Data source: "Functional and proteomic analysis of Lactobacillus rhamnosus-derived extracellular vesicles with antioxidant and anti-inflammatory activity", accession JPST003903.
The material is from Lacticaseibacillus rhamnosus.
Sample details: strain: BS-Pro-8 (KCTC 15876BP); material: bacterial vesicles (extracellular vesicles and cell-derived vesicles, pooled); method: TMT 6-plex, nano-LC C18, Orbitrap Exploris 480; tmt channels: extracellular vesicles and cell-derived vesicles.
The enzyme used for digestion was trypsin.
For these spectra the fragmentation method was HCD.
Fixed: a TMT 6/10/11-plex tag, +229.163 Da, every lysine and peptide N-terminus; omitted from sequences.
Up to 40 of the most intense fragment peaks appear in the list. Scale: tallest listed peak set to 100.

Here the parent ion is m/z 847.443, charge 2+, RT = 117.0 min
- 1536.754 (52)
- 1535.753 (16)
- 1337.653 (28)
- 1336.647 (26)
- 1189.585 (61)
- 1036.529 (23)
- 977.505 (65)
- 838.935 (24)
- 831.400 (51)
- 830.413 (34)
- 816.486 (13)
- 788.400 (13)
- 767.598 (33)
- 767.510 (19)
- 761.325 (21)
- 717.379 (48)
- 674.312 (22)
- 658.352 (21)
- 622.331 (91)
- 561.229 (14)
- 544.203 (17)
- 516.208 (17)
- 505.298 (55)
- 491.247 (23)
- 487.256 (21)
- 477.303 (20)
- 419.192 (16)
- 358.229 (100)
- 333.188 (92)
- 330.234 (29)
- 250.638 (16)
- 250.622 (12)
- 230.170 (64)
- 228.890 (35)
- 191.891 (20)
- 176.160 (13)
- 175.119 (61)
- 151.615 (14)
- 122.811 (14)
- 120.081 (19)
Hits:
1. QFPDATFPIDASR | very strong, 99%
Theoretical neutral mass: 1692.8674 Da
Share of listed intensity explained: 55%
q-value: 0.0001
Peak identities:
120.08 Imm-F
175.12 y1
230.17 intact tag
330.23 a1
333.19 y3
358.23 b1
477.30 a2
505.30 b2
658.35 y6
717.38 b4
838.94 precursor-NH3++
977.51 y9
1036.53 b7
1189.59 y11
1336.65 y12
1337.65 y12 M+1